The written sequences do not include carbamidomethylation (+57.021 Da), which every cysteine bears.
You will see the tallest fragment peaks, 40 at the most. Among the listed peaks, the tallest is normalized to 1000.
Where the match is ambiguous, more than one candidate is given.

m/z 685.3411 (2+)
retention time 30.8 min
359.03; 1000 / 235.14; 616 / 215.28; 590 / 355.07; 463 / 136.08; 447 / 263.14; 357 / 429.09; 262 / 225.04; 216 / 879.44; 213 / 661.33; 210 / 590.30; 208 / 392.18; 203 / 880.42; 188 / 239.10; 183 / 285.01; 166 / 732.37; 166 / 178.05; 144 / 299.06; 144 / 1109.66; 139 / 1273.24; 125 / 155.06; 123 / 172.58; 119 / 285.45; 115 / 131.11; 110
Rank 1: YVEVFAAGQGGGSK
How sure: fairly confident
Other contenders: none in contention
PTMs: none; Elemental formula: C61H92N16O20; Precursor error: +0.2 ppm; Share of listed intensity explained: 37%; Bonds covered: 6 of 13; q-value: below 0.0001; Protein match: Probable enoyl-CoA hydratase EchA17 (echA17, P9WNN3); Residues: 242-255; Protein's organism: Mycobacterium tuberculosis; Order not fixed by the main ion series: Y1-V2, G8-K14
Marked peaks:
359.03; 1000 n/a / 235.14; 616 a2+ / 215.28; 590 n/a / 355.07; 463 n/a / 136.08; 447 immonium Y / 263.14; 357 b2+ / 429.09; 262 n/a / 225.04; 216 n/a / 879.44; 213 y10+ / 661.33; 210 y8+ / 590.30; 208 y7+ / 392.18; 203 b3+ / 880.42; 188 n/a / 239.10; 183 n/a / 285.01; 166 n/a / 732.37; 166 y9+ / 178.05; 144 n/a / 299.06; 144 n/a / 1109.66; 139 n/a / 1273.24; 125 n/a / 155.06; 123 n/a / 172.58; 119 n/a / 285.45; 115 n/a / 131.11; 110 n/a

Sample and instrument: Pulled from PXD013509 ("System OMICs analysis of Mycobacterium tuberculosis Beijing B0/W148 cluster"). This one is from Mycobacterium tuberculosis. Experimental condition: material: cells; medium: Middlebrook 7H9 with OADC; extract: whole-cell lysate, in-gel trypsin digest. Proteolysis was carried out with trypsin. Mass spectrometer: Q Exactive.